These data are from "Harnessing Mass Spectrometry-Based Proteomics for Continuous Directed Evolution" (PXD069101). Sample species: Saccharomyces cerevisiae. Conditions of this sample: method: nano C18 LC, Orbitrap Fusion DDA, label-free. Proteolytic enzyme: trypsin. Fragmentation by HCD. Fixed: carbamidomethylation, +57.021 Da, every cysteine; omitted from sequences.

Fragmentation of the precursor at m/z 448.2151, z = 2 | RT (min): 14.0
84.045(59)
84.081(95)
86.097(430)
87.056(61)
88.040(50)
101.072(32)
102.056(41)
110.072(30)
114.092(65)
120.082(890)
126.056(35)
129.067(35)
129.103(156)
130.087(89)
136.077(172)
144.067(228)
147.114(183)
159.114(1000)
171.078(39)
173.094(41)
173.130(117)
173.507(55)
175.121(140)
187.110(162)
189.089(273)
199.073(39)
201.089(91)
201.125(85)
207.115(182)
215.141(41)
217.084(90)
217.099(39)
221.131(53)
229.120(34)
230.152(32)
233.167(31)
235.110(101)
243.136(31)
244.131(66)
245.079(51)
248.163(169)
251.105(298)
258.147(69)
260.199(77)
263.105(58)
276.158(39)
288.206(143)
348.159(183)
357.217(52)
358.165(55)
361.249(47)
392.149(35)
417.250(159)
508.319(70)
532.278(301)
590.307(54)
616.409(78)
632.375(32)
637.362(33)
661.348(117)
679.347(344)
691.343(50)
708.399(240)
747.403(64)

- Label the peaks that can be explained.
  120.082: immonium F, 86.097: immonium L/I, 679.347: y5, 532.278: y4, 189.089: a2, 417.250: y3, 288.206: y2, 175.121: y1, 217.084: b2, 84.045: immonium E-H2O, 358.165: DEL internal, 88.040: a1, 102.056: immonium E, 199.073: b2-H2O, 392.149: FDE internal

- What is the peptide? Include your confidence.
  DTFDELR
Certainty: strong

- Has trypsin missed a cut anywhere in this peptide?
  It has none.